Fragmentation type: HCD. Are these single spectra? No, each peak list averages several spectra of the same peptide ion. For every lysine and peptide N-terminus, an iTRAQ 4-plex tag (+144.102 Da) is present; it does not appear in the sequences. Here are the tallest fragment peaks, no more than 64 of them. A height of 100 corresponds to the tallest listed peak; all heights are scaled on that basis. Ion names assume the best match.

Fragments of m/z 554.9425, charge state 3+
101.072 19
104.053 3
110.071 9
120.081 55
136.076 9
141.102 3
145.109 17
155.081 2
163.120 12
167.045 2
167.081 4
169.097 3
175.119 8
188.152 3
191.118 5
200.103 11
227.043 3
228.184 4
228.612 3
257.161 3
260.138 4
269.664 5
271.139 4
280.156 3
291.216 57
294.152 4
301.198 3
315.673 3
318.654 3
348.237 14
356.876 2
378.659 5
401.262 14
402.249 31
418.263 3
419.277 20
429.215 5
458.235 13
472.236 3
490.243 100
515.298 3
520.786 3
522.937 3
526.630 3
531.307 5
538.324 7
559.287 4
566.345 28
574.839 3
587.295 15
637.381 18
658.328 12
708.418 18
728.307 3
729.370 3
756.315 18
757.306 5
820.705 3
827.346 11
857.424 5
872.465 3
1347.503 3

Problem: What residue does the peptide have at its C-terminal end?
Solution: Lysine, written K.

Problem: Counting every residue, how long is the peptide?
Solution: Peptide length = 12 residues.

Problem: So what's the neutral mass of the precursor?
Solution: That works out to 1661.806 Da: (m/z − 1.00728) × 3.

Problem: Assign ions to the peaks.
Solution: 291.216 y1 +K | 419.277 y2 +Q | 566.345 y3 +F | 637.381 y4 +A | 708.418 y5 +A | 260.138 b1 +D | 756.315 b5 | 827.346 b6 +A | 401.262 y2-H2O | 402.249 y2-NH3 | 490.243 b3-H3PO4 | 587.295 b4-H3PO4 | 658.328 b5-H3PO4 | 729.370 b6-H3PO4 | 857.424 b7-H3PO4 | 728.307 a5 | 141.102 PA-CO internal | 169.097 PA internal | 200.103 AQ internal | 271.139 AAQ internal | 101.072 immonium Q | 120.081 immonium F | 145.109 tag ion | 757.306 b5 iso1

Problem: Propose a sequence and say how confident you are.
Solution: DFT(ph)PAAQAAFQK (confidence 99%)